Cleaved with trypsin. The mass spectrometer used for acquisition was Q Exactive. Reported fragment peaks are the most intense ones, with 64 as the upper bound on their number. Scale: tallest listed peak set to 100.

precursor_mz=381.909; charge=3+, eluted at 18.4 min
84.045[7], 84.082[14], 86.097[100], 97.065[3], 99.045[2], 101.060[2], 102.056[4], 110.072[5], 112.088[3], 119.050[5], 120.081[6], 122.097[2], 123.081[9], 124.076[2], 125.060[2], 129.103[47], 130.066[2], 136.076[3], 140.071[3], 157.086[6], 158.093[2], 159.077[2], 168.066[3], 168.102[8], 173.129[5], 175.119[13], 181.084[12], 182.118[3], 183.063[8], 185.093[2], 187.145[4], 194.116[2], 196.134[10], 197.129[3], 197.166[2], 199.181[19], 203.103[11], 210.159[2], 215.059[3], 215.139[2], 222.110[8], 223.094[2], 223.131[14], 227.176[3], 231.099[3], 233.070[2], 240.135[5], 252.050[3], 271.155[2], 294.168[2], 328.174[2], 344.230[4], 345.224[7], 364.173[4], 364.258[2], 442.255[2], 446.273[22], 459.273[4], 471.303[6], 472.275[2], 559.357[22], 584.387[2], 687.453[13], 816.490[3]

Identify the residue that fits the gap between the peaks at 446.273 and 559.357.
Difference 113.084, in line with leucine or isoleucine (L/I) (residue mass 113.084).

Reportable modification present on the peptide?
No modifications to list.

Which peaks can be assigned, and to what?
175.119 = y1; 345.224 = y3; 446.273 = y4; 559.357 = y5; 687.453 = y6; 344.230 = y6^2; 816.490 = y7; 459.273 = y8^2; 227.176 = b2; 158.093 = y1-NH3; 199.181 = a2; 159.077 = internal-TG; 187.145 = internal-LT-CO; 197.129 = internal-LT-H2O; 203.103 = internal-TE-CO; 215.139 = internal-LT; 231.099 = internal-TE; 472.275 = internal-LTEK; 84.045 = immonium E-H2O; 84.082 = immonium K-NH3; 86.097 = immonium L/I; 102.056 = immonium E; 112.088 = immonium R-NH3

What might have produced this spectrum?
* LLTEKITGLR (very strong)